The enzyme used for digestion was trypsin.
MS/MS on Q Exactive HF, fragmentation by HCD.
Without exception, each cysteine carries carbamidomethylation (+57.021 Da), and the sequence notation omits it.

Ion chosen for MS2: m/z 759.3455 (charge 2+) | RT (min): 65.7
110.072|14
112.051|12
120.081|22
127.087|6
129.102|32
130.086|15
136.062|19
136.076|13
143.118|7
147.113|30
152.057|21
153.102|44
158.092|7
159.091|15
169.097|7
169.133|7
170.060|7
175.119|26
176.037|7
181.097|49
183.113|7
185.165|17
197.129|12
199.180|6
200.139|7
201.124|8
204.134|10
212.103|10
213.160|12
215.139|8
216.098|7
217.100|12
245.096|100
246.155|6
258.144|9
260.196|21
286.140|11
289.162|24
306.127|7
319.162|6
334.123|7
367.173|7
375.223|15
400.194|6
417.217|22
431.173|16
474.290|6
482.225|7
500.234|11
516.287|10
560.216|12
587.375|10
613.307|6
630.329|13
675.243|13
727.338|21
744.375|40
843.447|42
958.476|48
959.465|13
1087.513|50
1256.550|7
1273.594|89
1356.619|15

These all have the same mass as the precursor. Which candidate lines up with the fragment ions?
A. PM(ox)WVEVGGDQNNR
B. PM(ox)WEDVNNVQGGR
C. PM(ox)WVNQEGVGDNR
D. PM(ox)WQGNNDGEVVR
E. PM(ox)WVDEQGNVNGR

Pick B, PM(ox)WEDVNNVQGGR. The counts of b and y ions that match are 6 for A, 14 for B, 6 for C, 6 for D and 6 for E.

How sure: 85%
Competing matches: P(ox)MWEDVNNVQGGR - 15%
Interpreted peaks for the first candidate: 175.119 = y(1)+ +R, 289.162 = y(3)+ +GG, 417.217 = y(4)+ +Q, 516.287 = y(5)+ +V, 630.329 = y(6)+ +N, 744.375 = y(7)+ +N, 843.447 = y(8)+ +V, 958.476 = y(9)+ +D, 1087.513 = y(10)+ +E, 1273.594 = y(11)+ +W, 245.096 = b(2)+ +PM(ox), 431.173 = b(3)+ +W, 560.216 = b(4)+ +E, 675.243 = b(5)+ +D, 158.092 = y(1)-NH3+, 400.194 = y(4)-NH3+, 613.307 = y(6)-NH3+, 727.338 = y(7)-NH3+, 1256.550 = y(11)-NH3+, 181.097 = b(2)-CH4SO+, 217.100 = a(2)+, 306.127 = internal M(ox)W-CO, 334.123 = internal M(ox)W, 159.091 = Imm-W